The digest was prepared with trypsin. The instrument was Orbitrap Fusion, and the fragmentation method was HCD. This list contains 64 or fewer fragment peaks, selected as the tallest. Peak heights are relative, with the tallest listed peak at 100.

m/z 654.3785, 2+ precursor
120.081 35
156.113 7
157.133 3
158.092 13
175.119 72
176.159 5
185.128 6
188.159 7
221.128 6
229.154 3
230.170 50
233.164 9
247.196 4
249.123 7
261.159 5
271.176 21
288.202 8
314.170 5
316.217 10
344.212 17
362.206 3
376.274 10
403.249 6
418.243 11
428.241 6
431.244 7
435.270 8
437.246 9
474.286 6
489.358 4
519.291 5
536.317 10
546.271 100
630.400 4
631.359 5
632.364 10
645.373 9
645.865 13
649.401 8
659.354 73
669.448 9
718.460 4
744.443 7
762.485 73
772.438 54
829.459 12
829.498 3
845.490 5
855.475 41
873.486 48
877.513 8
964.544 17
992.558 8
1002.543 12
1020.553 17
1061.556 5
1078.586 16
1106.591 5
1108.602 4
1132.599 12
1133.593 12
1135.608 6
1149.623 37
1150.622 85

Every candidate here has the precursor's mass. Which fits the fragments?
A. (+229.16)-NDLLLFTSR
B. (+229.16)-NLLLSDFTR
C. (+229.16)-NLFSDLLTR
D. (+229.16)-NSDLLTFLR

Select D ((+229.16)-NSDLLTFLR). Matched b and y ions per candidate: 3 for A, 3 for B, 3 for C and 15 for D.

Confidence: near certain, 99%
Interpreted peaks: 120.081 imm. F, 158.092 y1-17, 175.119 y1, 221.128 internal-TF-28, 230.170 intact tag, 233.164 internal-FL-28, 249.123 internal-TF, 261.159 internal-FL, 271.176 y2-17, 288.202 y2, 316.217 a1, 344.212 b1, 362.206 internal-LTF, 403.249 a2, 418.243 y3-17, 431.244 b2, 435.270 y3, 519.291 y4-17, 536.317 y4, 546.271 b3, 631.359 a4, 645.373 precursor-18(2+), 645.865 precursor-17(2+), 649.401 y5, 659.354 b4, 744.443 a5, 762.485 y6, 772.438 b5, 845.490 a6, 855.475 b6-18, 873.486 b6, 877.513 y7, 964.544 y8, 992.558 a7, 1002.543 b7-18, 1020.553 b7